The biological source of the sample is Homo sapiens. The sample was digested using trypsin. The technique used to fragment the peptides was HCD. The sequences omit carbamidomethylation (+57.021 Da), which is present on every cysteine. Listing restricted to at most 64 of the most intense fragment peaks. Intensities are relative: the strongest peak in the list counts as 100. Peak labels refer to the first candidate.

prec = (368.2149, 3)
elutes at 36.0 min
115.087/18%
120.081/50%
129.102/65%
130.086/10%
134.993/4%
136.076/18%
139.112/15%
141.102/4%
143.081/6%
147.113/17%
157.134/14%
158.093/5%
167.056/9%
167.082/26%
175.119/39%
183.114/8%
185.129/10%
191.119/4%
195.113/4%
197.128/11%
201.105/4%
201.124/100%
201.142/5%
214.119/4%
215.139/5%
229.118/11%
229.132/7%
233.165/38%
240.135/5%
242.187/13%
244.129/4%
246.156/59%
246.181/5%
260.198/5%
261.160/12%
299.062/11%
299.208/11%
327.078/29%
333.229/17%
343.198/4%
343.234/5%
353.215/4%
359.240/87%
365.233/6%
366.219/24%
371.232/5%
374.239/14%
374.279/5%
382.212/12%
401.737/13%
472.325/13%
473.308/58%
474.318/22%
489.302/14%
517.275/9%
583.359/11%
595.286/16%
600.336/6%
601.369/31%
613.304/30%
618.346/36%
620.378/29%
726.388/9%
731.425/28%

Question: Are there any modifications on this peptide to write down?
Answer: No modification to report.

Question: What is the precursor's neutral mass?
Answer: Computed: 1101.623 Da. Method: (m/z − 1.00728) × 3.

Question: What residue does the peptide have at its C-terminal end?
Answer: R, arginine.

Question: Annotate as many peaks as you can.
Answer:
y1: 175.12
y2: 246.16
y3: 359.24
y4: 472.33
y5: 601.37
y6(2+): 365.23
y1-17: 158.09
y2-17: 229.13
y5-18: 583.36
b5-18: 613.30
b6-18: 726.39
int LKE: 371.23

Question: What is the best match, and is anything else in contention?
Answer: EMLKEIIAR (confidence 99%)

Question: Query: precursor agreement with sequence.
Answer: The m/z should be 368.2145 in theory, so the error is +1.1 ppm.